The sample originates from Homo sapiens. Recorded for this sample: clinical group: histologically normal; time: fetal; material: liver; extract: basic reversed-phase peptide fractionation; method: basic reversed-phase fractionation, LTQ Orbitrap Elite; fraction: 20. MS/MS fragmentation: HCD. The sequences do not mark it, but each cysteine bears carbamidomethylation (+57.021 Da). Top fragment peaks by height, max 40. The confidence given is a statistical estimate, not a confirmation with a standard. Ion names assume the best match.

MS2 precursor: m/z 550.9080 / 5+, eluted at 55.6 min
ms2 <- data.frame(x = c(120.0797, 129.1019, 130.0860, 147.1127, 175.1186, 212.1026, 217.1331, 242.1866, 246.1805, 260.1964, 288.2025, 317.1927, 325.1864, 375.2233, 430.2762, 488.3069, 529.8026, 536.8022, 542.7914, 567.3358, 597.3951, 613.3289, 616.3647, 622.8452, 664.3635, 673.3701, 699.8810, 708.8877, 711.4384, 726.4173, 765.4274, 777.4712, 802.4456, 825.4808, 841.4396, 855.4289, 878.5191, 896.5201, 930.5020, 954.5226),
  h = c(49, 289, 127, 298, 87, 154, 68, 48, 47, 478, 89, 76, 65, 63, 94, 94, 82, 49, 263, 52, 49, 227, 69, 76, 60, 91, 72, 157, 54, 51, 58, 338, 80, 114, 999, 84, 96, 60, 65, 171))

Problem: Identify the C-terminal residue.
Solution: That is arginine (R).

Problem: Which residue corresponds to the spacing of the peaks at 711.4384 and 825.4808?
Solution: Here the gap is 114.0424, a match for asparagine (N) with its residue mass of 114.0429.

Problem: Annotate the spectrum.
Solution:
175.1186 → y1 +R
317.1927 → y3 +AA
430.2762 → y4 +I
567.3358 → y5 +H
777.4712 → y7 +PL
878.5191 → y8 +T
536.8022 → y10^2 +GH
622.8452 → y12^2 +TA
673.3701 → y13^2 +T
708.8877 → y14^2 +A
765.4274 → y15^2 +L
242.1866 → b2 +KL
597.3951 → b5 +LLE
711.4384 → b6 +N
825.4808 → b7 +N
896.5201 → b8 +A
664.3635 → y13-H2O^2
699.8810 → y14-H2O^2
325.1864 → int(PNL)

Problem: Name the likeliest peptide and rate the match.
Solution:
1. KLLLENNANPNLATTAGHTPLHIAAR (0.99)

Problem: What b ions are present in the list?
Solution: b2, b5, b6, b7 and b8.